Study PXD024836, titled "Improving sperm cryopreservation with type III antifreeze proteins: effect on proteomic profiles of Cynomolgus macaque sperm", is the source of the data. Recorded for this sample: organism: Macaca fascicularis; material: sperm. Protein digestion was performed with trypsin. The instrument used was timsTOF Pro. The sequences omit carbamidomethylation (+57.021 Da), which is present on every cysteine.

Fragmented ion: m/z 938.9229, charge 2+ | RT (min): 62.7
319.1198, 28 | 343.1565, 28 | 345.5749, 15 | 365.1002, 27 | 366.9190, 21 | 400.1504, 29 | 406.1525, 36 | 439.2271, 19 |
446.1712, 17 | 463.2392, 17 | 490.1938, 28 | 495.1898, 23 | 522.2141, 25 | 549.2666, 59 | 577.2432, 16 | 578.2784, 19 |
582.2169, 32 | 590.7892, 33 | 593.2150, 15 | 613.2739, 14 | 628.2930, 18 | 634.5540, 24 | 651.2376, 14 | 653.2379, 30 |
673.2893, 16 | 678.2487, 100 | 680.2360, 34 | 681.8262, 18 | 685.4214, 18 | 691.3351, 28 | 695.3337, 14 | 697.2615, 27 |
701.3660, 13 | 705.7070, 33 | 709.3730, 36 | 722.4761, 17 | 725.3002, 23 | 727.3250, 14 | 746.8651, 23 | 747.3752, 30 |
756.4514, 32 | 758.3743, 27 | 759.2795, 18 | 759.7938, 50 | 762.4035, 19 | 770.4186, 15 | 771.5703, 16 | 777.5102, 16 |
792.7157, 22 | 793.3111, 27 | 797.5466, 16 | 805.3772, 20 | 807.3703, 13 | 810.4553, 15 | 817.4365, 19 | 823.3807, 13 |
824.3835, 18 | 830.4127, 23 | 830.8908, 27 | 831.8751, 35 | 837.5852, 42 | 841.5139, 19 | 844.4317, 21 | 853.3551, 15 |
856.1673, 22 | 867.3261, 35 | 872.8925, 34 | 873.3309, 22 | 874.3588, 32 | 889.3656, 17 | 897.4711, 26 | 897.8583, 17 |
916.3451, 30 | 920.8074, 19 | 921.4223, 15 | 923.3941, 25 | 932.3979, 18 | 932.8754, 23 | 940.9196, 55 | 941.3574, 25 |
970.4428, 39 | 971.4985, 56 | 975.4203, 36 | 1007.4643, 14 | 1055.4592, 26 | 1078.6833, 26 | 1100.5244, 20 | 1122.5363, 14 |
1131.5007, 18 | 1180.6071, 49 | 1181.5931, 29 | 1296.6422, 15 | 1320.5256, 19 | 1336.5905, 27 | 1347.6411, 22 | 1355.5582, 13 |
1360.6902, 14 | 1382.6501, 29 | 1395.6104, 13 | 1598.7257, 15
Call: SEFMSNPIFEFSGADAK
How sure: good
Other candidates: none close
Modifications: none
Molecular formula: C84H121N19O28S
Theoretical neutral mass: 1875.8349 Da
Observed mass: 1875.831 Da
Peak labels:
y7: 695.3337
y8 +E: 824.3835
y11 +PIF: 1181.5931
y13 +SN: 1382.6501
y15^2 +FM: 830.8908
b4: 495.1898
b5 +S: 582.2169
b7 +NP: 793.3111
b6-H2O: 678.2487
b8-NH3: 889.3656